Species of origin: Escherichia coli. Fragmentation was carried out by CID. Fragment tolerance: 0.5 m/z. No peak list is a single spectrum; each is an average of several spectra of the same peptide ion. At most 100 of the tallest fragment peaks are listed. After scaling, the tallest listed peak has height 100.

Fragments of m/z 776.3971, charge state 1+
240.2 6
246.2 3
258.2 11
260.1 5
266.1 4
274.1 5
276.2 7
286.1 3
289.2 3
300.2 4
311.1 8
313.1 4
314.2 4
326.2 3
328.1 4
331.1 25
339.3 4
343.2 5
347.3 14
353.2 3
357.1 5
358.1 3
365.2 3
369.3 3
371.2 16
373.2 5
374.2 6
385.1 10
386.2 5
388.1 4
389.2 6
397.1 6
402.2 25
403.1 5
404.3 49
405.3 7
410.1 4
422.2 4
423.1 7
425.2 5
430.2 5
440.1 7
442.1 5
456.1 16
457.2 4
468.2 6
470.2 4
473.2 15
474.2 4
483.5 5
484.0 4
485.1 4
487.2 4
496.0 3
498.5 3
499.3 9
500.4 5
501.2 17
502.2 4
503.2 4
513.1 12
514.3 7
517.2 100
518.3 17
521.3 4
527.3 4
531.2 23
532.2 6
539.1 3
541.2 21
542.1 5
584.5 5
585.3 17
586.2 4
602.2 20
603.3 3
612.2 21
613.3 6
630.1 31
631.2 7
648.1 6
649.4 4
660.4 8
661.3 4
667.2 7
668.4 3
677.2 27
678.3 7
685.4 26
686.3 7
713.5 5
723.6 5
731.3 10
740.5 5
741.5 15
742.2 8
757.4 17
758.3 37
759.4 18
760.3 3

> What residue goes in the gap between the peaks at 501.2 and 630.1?
The peaks are 128.9 apart, matching glutamate (E) with residue mass 129.0.

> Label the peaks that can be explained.
404.3 y4, 517.2 y5, 677.2 y6, 501.2 b5, 630.1 b6, 499.3 y5-H2O, 612.2 b6-H2O, 402.2 a4, 473.2 a5, 602.2 a6, 758.3 parent-H2O, 405.3 y4 isotope, 502.2 b5 isotope, 518.3 y5 isotope, 613.3 b6-H2O isotope, 631.2 b6 isotope, 678.3 y6 isotope

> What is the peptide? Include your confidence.
VC[+57.0215]LGAEK
Certainty: 99%